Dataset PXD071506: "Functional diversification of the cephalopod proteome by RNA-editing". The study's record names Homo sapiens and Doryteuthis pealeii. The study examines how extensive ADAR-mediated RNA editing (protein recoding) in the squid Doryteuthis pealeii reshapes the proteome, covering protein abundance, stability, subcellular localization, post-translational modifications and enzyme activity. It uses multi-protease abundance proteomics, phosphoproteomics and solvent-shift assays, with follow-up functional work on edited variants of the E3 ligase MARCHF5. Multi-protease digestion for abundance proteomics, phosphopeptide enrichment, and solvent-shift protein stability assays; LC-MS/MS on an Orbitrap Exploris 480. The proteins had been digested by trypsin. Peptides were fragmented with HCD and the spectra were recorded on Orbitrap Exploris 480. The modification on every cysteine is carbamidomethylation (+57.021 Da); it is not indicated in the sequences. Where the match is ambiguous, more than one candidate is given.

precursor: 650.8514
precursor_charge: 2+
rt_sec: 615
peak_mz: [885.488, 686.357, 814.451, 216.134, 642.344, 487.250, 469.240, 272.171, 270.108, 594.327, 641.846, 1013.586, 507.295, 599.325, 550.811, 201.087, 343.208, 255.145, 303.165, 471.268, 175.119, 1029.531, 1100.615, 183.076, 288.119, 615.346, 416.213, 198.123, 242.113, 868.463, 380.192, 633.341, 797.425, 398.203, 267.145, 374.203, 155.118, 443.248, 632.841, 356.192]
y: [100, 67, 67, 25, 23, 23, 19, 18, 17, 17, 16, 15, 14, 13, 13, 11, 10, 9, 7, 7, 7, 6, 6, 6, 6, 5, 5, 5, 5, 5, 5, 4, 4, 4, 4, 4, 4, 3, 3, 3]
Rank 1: (+42.01)-ASSKAKSQQAPR, 0.99
Mods: acetylation on the N-terminus; Calculated mass: 1299.6895 Da; Mass error: -1.0 ppm; Matched intensity: 95%; Protein match: Sodium/potassium-transporting ATPase subunit alpha (A4LAB2); Protein positions: 2-13; Precursor neutral mass: 1299.688 Da; Stretches of unproven order: none
Peak annotations:
175.119: y1
272.171: y2
343.208: y3
471.268: y4
599.325: y5
686.357: y6
814.451: y7
885.488: y8
443.248: y8(2+)
1013.586: y9
507.295: y9(2+)
1100.615: y10
550.811: y10(2+)
594.327: y11(2+)
201.087: b2
288.119: b3
416.213: b4
487.250: b5
615.346: b6
1029.531: b10
255.145: y2-NH3
797.425: y7-NH3
868.463: y8-NH3
183.076: b2-H2O
270.108: b3-H2O
398.203: b4-H2O
469.240: b5-H2O
641.846: precursor-H2O(2+)
642.344: precursor-NH3(2+)
198.123: SK-H2O internal
216.134: SK internal
303.165: SSK internal
374.203: SSKA internal